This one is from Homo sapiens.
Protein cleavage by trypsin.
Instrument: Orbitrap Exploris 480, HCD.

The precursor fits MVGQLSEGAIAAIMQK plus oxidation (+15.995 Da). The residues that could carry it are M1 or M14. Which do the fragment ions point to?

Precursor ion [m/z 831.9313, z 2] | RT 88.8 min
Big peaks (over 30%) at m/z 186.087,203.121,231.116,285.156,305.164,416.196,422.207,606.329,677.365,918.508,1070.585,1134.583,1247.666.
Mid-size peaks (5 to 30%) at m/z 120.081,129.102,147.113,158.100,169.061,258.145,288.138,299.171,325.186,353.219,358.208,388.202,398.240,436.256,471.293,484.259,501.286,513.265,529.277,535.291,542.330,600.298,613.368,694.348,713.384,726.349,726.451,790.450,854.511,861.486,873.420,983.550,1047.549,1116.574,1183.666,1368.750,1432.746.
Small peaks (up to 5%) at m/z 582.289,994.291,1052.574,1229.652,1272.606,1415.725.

The modification resides on M14; written in full, MVGQLSEGAIAAIM[Oxidation]QK. Checked against b2 at 231.116, y6 at 677.365 and y11 at 1134.583: M14 fits, no fit for M1.

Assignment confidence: firm
Matched peaks:
147.113 → y1
422.207 → y3
535.291 → y4
606.329 → y5
677.365 → y6
790.450 → y7
861.486 → y8
918.508 → y9
1047.549 → y10
1134.583 → y11
1247.666 → y12
1432.746 → y14
231.116 → b2
288.138 → b3
416.196 → b4
529.277 → b5
873.420 → b9
129.102 → y1-18
258.145 → y2-17
358.208 → y3-64
471.293 → y4-64
542.330 → y5-64
613.368 → y6-64
726.451 → y7-64
854.511 → y9-64
983.550 → y10-64
1070.585 → y11-64
1116.574 → y11-18
1183.666 → y12-64
1229.652 → y12-18
1368.750 → y14-64
1415.725 → y14-17
203.121 → a2
388.202 → a4
501.286 → a5
186.087 → internal GQ
285.156 → internal VGQ
299.171 → internal GQL
398.240 → internal VGQL